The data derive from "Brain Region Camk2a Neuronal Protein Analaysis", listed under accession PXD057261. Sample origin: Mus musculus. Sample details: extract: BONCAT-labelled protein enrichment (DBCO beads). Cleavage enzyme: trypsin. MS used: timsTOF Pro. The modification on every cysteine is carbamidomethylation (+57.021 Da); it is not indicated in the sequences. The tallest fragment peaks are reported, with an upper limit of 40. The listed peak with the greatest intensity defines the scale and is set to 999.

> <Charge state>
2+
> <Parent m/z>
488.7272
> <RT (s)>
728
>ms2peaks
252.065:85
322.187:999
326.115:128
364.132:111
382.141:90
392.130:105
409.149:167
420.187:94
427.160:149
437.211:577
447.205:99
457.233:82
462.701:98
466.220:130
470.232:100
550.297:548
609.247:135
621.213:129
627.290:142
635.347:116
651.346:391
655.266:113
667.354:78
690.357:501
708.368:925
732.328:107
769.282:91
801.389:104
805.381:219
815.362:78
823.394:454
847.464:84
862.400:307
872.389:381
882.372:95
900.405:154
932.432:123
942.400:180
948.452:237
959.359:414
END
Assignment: NGD[Dehydrated]GTIDFR - 80%
Assignments:
- 322.19: y2
- 437.21: y3
- 550.30: y4
- 651.35: y5
- 708.37: y6
- 805.38: y7
- 862.40: y8
- 427.16: b5
- 655.27: b7
- 420.19: y3-NH3
- 690.36: y6-H2O
- 252.07: b3-NH3
- 409.15: b5-H2O